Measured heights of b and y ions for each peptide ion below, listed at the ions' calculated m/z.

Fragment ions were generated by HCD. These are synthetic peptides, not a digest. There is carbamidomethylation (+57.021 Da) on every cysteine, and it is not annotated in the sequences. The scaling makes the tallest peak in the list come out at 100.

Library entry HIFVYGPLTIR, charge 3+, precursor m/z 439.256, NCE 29
'175.119': 42 y1
'251.150': 62 b2
'288.203': 11 y2
'300.197': 39 y5^2+
'389.251': 100 y3
'398.219': 36 b3
'497.287': 85 b4
'502.335': 76 y4
'599.388': 42 y5
'656.409': 63 y6
'717.372': 18 b6

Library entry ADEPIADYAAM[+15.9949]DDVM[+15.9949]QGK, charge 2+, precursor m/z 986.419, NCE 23
'147.113': 1 y1
'187.071': 1 b2
'204.134': 10 y2
'316.114': 3 b3
'332.193': 9 y3
'413.167': 8 b4
'479.228': 15 y4
'526.251': 18 b5
'578.297': 5 y5
'597.288': 22 b6
'693.324': 5 y6
'712.315': 15 b7
'723.797': 3 y13^2+
'808.351': 12 y7
'828.866': 100 y15^2+
'875.378': 21 b8
'893.387': 14 y16^2+
'946.415': 23 b9
'955.386': 19 y8
'1017.452': 10 b10
'1026.423': 39 y9
'1097.460': 31 y10
'1164.488': 6 b11
'1260.524': 20 y11
'1279.515': 3 b12
'1375.550': 23 y12
'1394.542': 1 b13
'1446.588': 20 y13
'1493.610': 4 b14
'1640.646': 1 b15

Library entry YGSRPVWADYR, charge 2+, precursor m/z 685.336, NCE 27
'175.119': 5 y1
'338.182': 100 y2
'464.225': 5 b4
'561.278': 1 b5
'575.294': 1 y9^2+
'660.346': 1 b6
'710.326': 1 y5
'906.447': 6 y7
'917.463': 2 b8
'1032.490': 80 b9
'1195.553': 2 b10